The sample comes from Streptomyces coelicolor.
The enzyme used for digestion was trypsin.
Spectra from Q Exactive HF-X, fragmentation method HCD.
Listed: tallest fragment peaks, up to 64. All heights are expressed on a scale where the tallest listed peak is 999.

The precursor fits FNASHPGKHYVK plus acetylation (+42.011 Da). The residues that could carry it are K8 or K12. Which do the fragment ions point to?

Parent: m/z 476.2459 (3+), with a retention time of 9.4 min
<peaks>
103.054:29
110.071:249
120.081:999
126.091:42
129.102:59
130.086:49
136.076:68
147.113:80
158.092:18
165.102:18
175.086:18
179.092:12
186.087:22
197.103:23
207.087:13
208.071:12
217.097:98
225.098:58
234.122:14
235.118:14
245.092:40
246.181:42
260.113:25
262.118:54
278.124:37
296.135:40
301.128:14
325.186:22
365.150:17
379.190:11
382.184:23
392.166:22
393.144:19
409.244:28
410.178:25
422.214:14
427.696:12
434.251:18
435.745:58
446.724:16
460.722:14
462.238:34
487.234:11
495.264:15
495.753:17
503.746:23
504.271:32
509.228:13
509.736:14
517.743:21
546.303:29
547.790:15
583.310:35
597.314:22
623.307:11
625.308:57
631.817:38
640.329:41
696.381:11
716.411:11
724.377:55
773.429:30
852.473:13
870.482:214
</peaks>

What is seen for y1 at 147.113, y2 at 246.181 and y4 at 546.303 fits K8 and does not fit K12. Site: K8. Peptide: FNASHPGK(+42.01)HYVK.

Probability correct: 99%
Annotation: {"immonium H": 110.071, "immonium F": 120.081, "immonium K(ac)-17": 126.091, "y1-18": 129.102, "y1-17": 130.086, "immonium Y": 136.076, "y1": 147.113, "internal NA-28": 158.092, "internal NA": 186.087, "internal SH-28": 197.103, "internal SH-18": 207.087, "internal SH": 225.098, "a2": 234.122, "internal HP": 235.118, "b2-17": 245.092, "y2": 246.181, "b2": 262.118, "internal ASH-18": 278.124, "internal ASH": 296.135, "internal HY": 301.128, "internal PGK(+42.01)": 325.186, "y3": 409.244, "internal NASH": 410.178, "y7^2": 435.745, "y8^2": 504.271, "y4": 546.303, "y9^2": 547.790, "y10^2": 583.310, "internal PGK(+42.01)HY": 625.308, "y11^2": 640.329, "y5": 716.411, "internal PGK(+42.01)HYV": 724.377, "y6": 773.429, "y7": 870.482}